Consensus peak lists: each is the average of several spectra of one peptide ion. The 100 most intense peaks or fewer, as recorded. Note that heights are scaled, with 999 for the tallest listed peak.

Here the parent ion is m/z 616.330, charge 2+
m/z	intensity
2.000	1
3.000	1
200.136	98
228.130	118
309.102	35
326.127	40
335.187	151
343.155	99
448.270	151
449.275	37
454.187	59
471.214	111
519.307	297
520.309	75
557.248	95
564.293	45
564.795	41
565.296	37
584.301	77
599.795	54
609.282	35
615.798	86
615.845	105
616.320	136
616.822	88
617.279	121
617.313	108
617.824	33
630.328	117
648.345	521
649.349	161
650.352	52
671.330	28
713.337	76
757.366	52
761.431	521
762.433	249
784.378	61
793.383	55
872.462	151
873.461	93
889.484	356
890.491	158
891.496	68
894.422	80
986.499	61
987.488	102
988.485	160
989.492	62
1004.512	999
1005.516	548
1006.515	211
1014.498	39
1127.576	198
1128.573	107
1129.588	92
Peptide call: NLDQLEALSTK
ID confidence: 99%
Modified residues: none | Elemental formula: C52H90N14O20 | Theoretical neutral mass: 1230.6456 Da | Cleavages seen: 7 of 10 | Stretches of unproven order: N1-L2, S9-K11
Fragment assignments: 335.187 = y3, 448.270 = y4, 519.307 = y5, 648.345 = y6, 761.431 = y7, 889.484 = y8, 1004.512 = y9, 228.130 = b2, 343.155 = b3, 471.214 = b4, 584.301 = b5, 713.337 = b6, 784.378 = b7, 872.462 = y8-NH3, 986.499 = y9-H2O, 987.488 = y9-NH3, 326.127 = b3-NH3, 454.187 = b4-NH3, 200.136 = a2, 616.320 = parent 2+, 449.275 = y4 13C, 520.309 = y5 13C, 616.822 = parent 2+ 13C, 617.313 = parent 2+ 13C2, 617.824 = parent 2+ 13C3, 649.349 = y6 13C, 650.352 = y6 13C2, 762.433 = y7 13C, 873.461 = y8-NH3 13C, 890.491 = y8 13C, 891.496 = y8 13C2, 1005.516 = y9 13C, 1006.515 = y9 13C2

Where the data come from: Source species: Zea mays. The experiment used CID for fragmentation.